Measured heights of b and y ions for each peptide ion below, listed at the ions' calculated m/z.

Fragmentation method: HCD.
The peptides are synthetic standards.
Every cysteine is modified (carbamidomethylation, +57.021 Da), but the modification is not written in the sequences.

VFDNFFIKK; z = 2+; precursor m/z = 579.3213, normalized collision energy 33
147.113	17	y1
247.144	17	b2
275.208	35	y2
362.171	5	b3
388.292	17	y3
398.739	4	y6++
456.253	8	y7++
476.214	3	b4
529.787	36	y8++
535.360	18	y4
623.282	3	b5
682.429	14	y5
770.351	2	b6
796.472	33	y6
911.499	100	y7
1058.567	52	y8

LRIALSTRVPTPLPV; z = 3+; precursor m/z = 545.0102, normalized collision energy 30
215.139	64	y2
604.877	14	b11++
653.404	3	b12++
709.946	100	b13++

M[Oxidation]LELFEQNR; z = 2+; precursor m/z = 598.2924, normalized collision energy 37
175.119	25	y1
261.127	70	b2
289.162	12	y2
347.169	2	y5++
390.169	56	b3
417.220	40	y3
503.253	3	b4
546.263	48	y4
693.331	95	y5
806.416	100	y6
935.458	97	y7
1048.542	19	y8

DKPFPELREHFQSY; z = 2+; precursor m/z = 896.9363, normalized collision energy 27
182.081	3	y1
244.129	7	b2
269.113	1	y2
341.182	2	b3
397.172	4	y3
488.250	8	b4
544.240	3	y4
625.320	2	b10++
653.315	33	y10++
681.299	3	y5
698.854	6	b11++
726.849	6	y11++
762.883	22	b12++
775.375	100	y12++
806.399	11	b13++
839.423	37	y13++
966.443	4	y7
1079.527	6	y8
1112.573	2	b9
1208.569	2	y9
1249.632	4	b10
1305.622	31	y10
1396.701	2	b11
1452.691	3	y11
1549.743	3	y12

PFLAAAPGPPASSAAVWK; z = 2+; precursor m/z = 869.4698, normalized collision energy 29
245.128	9	b2
333.192	3	y2
358.213	17	b3
429.250	12	b4
500.287	22	b5
507.274	2	y10++
571.324	27	b6
584.311	3	y12++
725.398	2	b8
1013.541	12	y10
1070.563	5	y11
1167.616	100	y12
1238.653	10	y13
1309.690	10	y14
1380.727	8	y15

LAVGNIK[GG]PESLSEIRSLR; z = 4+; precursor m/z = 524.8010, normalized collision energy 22
185.128	11	b2
284.197	2	b3
322.714	2	y5++
405.745	8	b7++
429.574	15	y11+++
455.261	3	b5
510.286	7	y12+++
530.809	4	y9++
547.981	2	y13+++
568.345	4	b6
585.995	2	y14+++
595.330	3	y10++
605.002	12	y15+++
638.025	44	y16+++
643.857	100	y11++
661.704	16	y17+++
662.367	8	b12++
764.926	4	y12++
810.483	3	b7

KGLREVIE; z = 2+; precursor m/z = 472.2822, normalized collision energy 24
148.060	30	y1
261.145	17	y2
342.214	14	b6++
398.756	100	b7++
584.352	2	b5
645.357	2	y5
683.420	16	b6
758.441	3	y6
796.504	18	b7
815.462	37	y7

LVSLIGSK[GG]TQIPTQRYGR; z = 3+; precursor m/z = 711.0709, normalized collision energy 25
175.119	1	y1
213.160	12	b2
300.192	9	b3
413.276	7	b4
439.236	6	y7++
495.778	1	y8++
526.360	3	b5
559.807	1	y9++
610.331	4	y10++
679.363	2	y5
731.400	4	y11++
774.916	15	y12++
803.426	100	y13++
859.968	45	y14++
916.510	11	y15++
950.536	2	b16++
960.026	99	y16++
1009.561	7	y17++

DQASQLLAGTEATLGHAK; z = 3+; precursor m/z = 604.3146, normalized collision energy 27
147.113	13	y1
218.150	8	y2
244.093	100	b2
315.130	21	b3
412.230	13	y4
492.759	11	y10++
525.314	5	y5
528.278	16	y11++
530.221	5	b5
584.820	16	y12++
641.362	32	y13++
643.305	18	b6
697.399	34	y7
705.391	13	y14++
748.907	42	y15++
784.426	87	y16++
826.442	21	y8
927.489	13	y9
984.511	50	y10
985.495	26	b10
1055.548	47	y11
1168.632	18	y12
1281.716	5	y13

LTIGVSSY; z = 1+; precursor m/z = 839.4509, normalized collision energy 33
182.081	27	y1
215.139	100	b2
269.113	26	y2
328.223	21	b3
356.145	29	y3
385.245	72	b4
455.214	2	y4
484.313	16	b5
512.235	6	y5
571.345	4	b6
625.319	13	y6

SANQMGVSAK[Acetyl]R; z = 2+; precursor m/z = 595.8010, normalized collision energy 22
159.076	5	b2
175.119	8	y1
273.119	6	b3
345.224	6	y2
401.178	23	b4
416.262	13	y3
459.745	5	y8++
503.294	64	y4
508.745	2	b10++
516.766	45	y9++
532.218	33	b5
552.285	2	y10++
589.240	5	b6
602.362	13	y5
659.383	100	y6
688.308	14	b7
775.340	3	b8
790.424	53	y7
918.483	14	y8
1016.483	5	b10
1032.526	4	y9

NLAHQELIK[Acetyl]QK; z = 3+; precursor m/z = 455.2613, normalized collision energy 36
147.113	33	y1
228.134	13	b2
275.171	25	y2
279.684	3	y4++
299.171	32	b3
436.230	4	b4
445.277	100	y3
533.306	13	y8++
558.361	44	y4
568.825	3	y9++
671.445	13	y5
693.331	10	b6
800.488	10	y6
928.546	10	y7